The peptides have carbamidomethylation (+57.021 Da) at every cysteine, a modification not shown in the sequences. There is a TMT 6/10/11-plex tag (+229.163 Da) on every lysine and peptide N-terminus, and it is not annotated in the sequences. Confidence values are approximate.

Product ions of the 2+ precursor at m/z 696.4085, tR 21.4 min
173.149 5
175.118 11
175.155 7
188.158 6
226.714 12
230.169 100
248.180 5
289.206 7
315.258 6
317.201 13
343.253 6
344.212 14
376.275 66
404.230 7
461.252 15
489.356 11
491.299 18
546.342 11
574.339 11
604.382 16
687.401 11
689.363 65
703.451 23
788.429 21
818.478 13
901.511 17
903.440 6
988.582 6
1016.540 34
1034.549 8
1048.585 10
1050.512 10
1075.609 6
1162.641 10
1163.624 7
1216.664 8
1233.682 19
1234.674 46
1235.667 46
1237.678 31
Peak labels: 376.275 = y1+; 491.299 = y2+; 604.382 = y3+; 703.451 = y4+; 818.478 = y5+; 988.582 = y7+; 1075.609 = y8+; 317.201 = b1+; 404.230 = b2+; 461.252 = b3+; 574.339 = b4+; 689.363 = b5+; 788.429 = b6+; 901.511 = b7+; 1016.540 = b8+; 289.206 = a1+; 546.342 = a4+; 687.401 = precursor-H2O++; 230.169 = tag ion
Rank 1: SSGIDVIDK
Match probability: 99%
Runners-up: none found
Chemical formula: C55[13C]8H108N12[15N]2O20
Theoretical neutral mass: 1390.8073 Da
Precursor error: -3.5 ppm
Matched intensity: 62%
Bond coverage: 8 of 8
Precursor neutral mass: 1390.802 Da
Residues the ladder does not order: none

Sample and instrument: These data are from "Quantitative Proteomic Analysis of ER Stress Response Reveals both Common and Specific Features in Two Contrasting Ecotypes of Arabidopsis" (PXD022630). Organism of origin: Arabidopsis thaliana. The study compares the proteome response to endoplasmic reticulum stress, induced by tunicamycin, in seedlings of two Arabidopsis ecotypes (Col and Ler) differing in stress sensitivity, with a bzip28 bzip60 double mutant in the Col background as a further control. Untreated and treated seedlings were analysed in three biological replicates using TMT isobaric labelling, so each run holds a mix of conditions. The digesting enzyme was trypsin. Instrument: Q Exactive, HCD.